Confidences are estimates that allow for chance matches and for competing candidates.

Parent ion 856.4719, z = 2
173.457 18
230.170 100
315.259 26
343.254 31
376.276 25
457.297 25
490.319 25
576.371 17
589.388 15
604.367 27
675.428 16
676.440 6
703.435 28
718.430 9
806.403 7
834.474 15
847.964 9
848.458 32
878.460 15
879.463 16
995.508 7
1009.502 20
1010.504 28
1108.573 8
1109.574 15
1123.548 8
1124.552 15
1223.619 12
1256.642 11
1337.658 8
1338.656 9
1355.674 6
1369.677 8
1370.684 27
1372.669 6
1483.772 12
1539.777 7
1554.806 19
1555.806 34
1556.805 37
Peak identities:
376.276 → y1 +K(tmt)
490.319 → y2 +N
589.388 → y3 +V
718.430 → y4 +E
878.460 → y5 +C(cam)
1009.502 → y6 +M
1108.573 → y7 +V
1369.677 → y9 +NF
343.254 → b1 +(tmt)-I
457.297 → b2 +N
604.367 → b3 +F
703.435 → b4 +V
834.474 → b5 +M
1123.548 → b7 +C(cam)E
315.259 → a1
576.371 → a3
230.170 → intact tag
879.463 → y5 isotope
Top hit: (tmt)-INFVMC(cam)EVNK(tmt)
Chance of being right: 99%
Other candidates: none in contention
Molecular formula: C70[13C]8H128N16[15N]2O20S2
Theoretical neutral mass: 1710.9203 Da
Precursor error: +5.2 ppm
Explained intensity: 55%
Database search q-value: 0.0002
Protein match: BAG family molecular chaperone regulator 5 (BAG5, Q9UL15)
Organism: Homo sapiens
Residues whose order the peaks leave open: none

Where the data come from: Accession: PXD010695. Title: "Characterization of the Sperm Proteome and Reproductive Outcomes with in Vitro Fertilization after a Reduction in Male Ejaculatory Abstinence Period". Organism(s): Homo sapiens. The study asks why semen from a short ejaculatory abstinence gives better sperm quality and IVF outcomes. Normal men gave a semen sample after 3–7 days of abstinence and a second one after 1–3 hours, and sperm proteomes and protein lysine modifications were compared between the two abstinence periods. Sample conditions: material: sperm from semen; clinical group: normal. Peptides were generated by digestion with trypsin. Measured on Orbitrap Fusion (HCD).